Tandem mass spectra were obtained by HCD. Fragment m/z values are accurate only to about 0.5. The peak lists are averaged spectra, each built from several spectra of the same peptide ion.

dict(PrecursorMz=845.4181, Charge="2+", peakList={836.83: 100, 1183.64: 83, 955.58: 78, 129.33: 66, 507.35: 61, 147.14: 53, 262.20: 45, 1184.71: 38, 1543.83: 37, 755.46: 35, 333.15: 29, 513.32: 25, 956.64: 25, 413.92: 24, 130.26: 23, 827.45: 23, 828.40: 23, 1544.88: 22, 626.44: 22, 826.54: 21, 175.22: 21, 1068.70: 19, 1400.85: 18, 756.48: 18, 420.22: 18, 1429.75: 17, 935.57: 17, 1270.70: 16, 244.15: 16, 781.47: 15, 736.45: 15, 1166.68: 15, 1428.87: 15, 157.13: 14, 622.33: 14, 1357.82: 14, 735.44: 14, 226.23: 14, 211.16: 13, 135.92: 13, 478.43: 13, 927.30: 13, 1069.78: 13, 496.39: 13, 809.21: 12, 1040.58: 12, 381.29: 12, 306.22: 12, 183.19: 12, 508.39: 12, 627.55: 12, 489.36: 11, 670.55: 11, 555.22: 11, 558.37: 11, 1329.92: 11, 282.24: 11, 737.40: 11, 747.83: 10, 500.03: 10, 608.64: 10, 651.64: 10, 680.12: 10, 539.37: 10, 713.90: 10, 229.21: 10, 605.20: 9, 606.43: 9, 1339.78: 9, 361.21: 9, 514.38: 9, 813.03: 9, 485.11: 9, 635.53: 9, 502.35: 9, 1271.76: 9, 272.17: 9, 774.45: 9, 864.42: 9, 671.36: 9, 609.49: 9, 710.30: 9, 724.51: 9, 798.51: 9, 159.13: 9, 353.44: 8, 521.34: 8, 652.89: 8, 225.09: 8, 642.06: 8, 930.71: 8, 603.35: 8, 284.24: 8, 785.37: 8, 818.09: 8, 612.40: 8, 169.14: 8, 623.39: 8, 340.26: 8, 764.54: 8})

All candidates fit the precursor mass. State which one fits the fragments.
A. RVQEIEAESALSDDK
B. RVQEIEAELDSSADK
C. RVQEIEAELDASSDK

B
Ion types: b and y; matched: 15 for A, 23 for B and 20 for C.

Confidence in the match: almost certain, 99%
Peak annotations: a1 or y1-H2O at 129.33, y1 at 147.14, y2-H2O at 244.15, y2 at 262.20, y3 at 333.15, y4 at 420.22, b4-NH3 at 496.39, y5 at 507.35, y5 isotope at 508.39, b4 at 513.32, b4 isotope at 514.38, y6 at 622.33, b5 at 626.44, b5 isotope at 627.55, y7 at 735.44, b6 at 755.46, b6 isotope at 756.48, a7 at 798.51, b7 at 826.54, precursor-H2O++ at 836.83, y8 at 864.42, y9 at 935.57, b8 at 955.58, b8 isotope at 956.64, b9 at 1068.70, b9 isotope at 1069.78, b10 at 1183.64, b10 isotope at 1184.71, b11 at 1270.70, b11 isotope at 1271.76, b12-H2O at 1339.78, b12 at 1357.82, b13 at 1428.87, b14 at 1543.83, b14 isotope at 1544.88